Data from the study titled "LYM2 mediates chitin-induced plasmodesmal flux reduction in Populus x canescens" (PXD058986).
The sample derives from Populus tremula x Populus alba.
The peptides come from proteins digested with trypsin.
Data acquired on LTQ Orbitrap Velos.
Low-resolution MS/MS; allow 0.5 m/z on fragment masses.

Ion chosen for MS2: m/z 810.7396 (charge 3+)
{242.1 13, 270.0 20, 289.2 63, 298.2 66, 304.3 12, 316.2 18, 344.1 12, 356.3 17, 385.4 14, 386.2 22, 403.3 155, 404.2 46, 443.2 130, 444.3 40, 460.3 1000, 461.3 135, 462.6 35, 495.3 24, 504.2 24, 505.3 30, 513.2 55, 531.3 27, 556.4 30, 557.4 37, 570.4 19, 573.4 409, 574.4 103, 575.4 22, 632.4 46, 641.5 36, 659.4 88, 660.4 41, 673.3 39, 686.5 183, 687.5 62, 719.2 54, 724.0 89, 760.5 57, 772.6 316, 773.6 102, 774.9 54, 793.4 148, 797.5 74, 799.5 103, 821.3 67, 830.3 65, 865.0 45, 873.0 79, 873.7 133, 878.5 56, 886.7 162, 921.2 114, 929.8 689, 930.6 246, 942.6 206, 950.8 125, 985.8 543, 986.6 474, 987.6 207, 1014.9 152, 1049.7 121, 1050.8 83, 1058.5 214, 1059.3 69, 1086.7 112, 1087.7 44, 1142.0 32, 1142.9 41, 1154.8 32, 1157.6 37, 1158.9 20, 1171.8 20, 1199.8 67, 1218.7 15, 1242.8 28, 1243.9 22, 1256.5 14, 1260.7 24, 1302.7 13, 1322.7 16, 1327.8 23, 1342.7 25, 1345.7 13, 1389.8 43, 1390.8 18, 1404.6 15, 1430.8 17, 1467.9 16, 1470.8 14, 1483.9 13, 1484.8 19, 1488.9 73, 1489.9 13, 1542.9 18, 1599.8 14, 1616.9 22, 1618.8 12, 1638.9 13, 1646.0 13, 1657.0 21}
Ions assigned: 289.2 -> y2, 460.3 -> y4, 573.4 -> y5, 686.5 -> y6, 942.6 -> y8, 886.7 -> y15²⁺, 950.8 -> y16²⁺, 1058.5 -> y18²⁺, 531.3 -> b5, 659.4 -> b6, 772.6 -> b7, 1086.7 -> b10, 1260.7 -> b11, 1389.8 -> b12, 1488.9 -> b13, 1616.9 -> b14, 873.0 -> b15²⁺, 929.8 -> b16²⁺, 443.2 -> y4-NH3, 556.4 -> y5-NH3, 797.5 -> y7-NH3, 1327.8 -> y11-NH3, 298.2 -> b3-H2O, 641.5 -> b6-H2O, 403.3 -> y3 or b4, 985.8 -> b9 or b17²⁺, 1014.9 -> y17²⁺ or b18²⁺, 444.3 -> y4-NH3 13C, 461.3 -> y4 13C, 574.4 -> y5 13C, 660.4 -> b6 13C, 687.5 -> y6 13C, 773.6 -> b7 13C, 1087.7 -> b10 13C, 1390.8 -> b12 13C, 1489.9 -> b13 13C
ID: DTVSQQINVTC[Propionamide]EVQQLLGNNR, 0.75